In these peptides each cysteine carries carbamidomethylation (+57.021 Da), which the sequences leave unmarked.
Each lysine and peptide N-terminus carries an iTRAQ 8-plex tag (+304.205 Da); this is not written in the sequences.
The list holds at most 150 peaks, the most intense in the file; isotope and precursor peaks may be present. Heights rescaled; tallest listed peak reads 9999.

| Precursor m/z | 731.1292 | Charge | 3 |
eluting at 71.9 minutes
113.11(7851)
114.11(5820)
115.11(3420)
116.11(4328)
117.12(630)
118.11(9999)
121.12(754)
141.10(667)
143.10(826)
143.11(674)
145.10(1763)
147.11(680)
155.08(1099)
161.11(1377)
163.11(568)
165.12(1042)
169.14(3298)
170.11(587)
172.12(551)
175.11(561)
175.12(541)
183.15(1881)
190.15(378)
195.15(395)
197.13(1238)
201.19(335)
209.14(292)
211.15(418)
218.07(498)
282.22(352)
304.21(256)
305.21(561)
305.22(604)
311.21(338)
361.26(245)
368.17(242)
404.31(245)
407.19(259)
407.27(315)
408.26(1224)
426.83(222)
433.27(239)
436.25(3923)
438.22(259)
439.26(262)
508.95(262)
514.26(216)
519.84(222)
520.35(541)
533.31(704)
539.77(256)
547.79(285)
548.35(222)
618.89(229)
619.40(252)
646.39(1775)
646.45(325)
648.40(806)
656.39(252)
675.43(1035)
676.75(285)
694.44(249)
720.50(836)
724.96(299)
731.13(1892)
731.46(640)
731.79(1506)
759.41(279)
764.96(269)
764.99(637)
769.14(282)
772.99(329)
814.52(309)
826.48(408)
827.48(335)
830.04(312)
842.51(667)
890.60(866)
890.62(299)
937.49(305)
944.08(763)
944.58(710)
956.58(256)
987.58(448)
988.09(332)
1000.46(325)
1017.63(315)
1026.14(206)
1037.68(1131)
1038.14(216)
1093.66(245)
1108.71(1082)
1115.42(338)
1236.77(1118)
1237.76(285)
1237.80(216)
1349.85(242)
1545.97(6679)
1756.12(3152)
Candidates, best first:
1. MPIPVIQAFGILKR	0.99
Mods: only the fixed ones | Theoretical neutral mass: 2190.3536 Da | Intensity explained: 61% | Bonds covered: 12 of 13 | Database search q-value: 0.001 | Protein match: Fumarate hydratase, mitochondrial (Fh, P97807) | Residues whose order the peaks leave open: G10-I11
Fragment ions: 113.11 -> reporter ion; 114.11 -> reporter ion; 115.11 -> reporter ion; 116.11 -> reporter ion; 117.12 -> reporter ion; 118.11 -> reporter ion; 175.12 -> y1; 304.21 -> y2^2+; 305.21 -> intact tag; 407.27 -> internal PIPV; 408.26 -> a1; 436.25 -> b1; 520.35 -> internal PIPVI; 533.31 -> b2; 618.89 -> y8^2+; 646.39 -> b3; 675.43 -> y9^2+; 720.50 -> y3; 724.96 -> y10^2+; 764.99 -> y11-NH3^2+; 814.52 -> a5; 830.04 -> y12^2+; 842.51 -> b5; 890.62 -> y5; 1037.68 -> y6; 1108.71 -> y7; 1236.77 -> y8; 1349.85 -> y9; 1545.97 -> y11; 1756.12 -> y13

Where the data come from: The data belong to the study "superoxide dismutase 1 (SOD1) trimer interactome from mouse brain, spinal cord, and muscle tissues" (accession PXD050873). Sample from Mus musculus. Sample details: genotype: wild type; material: skeletal muscle; extract: bead-bound proteins from SOD1 pull-down. The digesting enzyme was trypsin. These spectra were measured on 5800 TOF/TOF.